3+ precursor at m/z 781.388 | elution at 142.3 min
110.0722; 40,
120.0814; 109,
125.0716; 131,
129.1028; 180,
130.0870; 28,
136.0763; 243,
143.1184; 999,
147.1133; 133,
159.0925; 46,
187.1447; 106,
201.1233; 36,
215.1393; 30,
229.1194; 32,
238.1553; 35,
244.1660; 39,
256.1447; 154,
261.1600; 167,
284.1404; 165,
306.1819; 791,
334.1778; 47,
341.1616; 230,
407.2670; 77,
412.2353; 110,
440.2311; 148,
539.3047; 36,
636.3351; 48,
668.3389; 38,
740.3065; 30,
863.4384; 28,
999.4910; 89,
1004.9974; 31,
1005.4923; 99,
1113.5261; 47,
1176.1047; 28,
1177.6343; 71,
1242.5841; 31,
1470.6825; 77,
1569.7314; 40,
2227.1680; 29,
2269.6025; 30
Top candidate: (+57.02)-LYPWGVVEVENPEHNDFLK, 70% or something unlisted, 30%
Precursor neutral mass: 2341.142 Da
Ion assignments: 110.0722 [Imm-H], 120.0814 [Imm-F], 129.1028 [y1-H2O], 130.0870 [y1-NH3], 136.0763 [Imm-Y], 143.1184 [a1], 147.1133 [y1], 159.0925 [Imm-W], 201.1233 [internal-VE-CO], 229.1194 [internal-VE], 256.1447 [internal-PW-CO], 261.1600 [internal-FL], 284.1404 [internal-PW], 306.1819 [a2], 334.1778 [b2], 341.1616 [internal-PWG], 407.2670 [y3], 440.2311 [internal-PWGV], 636.3351 [y5], 668.3389 [internal-PWGVVE], 740.3065 [internal-PEHNDF], 863.4384 [y15++], 999.4910 [y8], 1004.9974 [y17++], 1113.5261 [y9], 1242.5841 [y10], 1470.6825 [y12], 1569.7314 [b13]

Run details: Sampled organism(s): Homo sapiens. Experimental condition: material: brain tumor tissue; clinical group: meningioma. Peptides were produced with trypsin as the protease. Measured on Q Exactive (HCD).